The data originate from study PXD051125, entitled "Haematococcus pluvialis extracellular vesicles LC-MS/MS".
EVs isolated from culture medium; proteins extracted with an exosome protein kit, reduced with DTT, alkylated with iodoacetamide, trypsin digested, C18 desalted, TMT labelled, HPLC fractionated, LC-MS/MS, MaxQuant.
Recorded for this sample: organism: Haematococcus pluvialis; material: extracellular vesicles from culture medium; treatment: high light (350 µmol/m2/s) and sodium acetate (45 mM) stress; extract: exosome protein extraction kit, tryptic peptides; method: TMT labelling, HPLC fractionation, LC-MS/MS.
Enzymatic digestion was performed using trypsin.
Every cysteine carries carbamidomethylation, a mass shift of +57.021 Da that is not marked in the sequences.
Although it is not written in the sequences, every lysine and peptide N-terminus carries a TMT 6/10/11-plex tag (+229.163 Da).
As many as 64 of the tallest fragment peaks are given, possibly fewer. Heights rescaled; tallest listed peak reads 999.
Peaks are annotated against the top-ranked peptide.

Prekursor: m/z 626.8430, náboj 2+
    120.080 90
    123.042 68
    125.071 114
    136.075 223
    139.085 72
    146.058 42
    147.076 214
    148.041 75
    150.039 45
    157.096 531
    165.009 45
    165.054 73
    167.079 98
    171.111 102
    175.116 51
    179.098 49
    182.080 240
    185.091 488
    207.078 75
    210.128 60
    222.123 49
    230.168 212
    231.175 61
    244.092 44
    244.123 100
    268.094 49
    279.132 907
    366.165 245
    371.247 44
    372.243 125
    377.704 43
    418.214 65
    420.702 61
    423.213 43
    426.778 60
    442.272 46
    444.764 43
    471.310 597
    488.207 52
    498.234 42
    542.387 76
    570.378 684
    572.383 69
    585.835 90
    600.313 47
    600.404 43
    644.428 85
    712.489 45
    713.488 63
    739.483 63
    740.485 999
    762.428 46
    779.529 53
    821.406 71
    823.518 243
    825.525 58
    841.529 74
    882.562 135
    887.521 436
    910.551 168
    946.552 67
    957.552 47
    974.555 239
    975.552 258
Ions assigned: 136.075 = immonium Y, 157.096 = internal VG, 167.079 = internal SP-18, 171.111 = internal AV, 182.080 = y1, 185.091 = internal SP, 230.168 = tag ion, 231.175 = tag ion isotope, 279.132 = y2, 366.165 = y3, 372.243 = b2, 471.310 = b3, 542.387 = a4, 570.378 = b4, 712.489 = a6, 740.485 = b6, 823.518 = b7-64, 887.521 = b7, 910.551 = b8-64, 946.552 = a8, 974.555 = b8, 975.552 = b8 isotope
Peptide call: AAVVGLM(ox)SPY
Match probability: 99%
Runners-up: none
PTMs: oxidation on M7; Chemical formula: C54[13C]4H94N11[15N]O16S; Bond coverage: 7 of 9; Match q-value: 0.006; Measured neutral mass: 1251.671 Da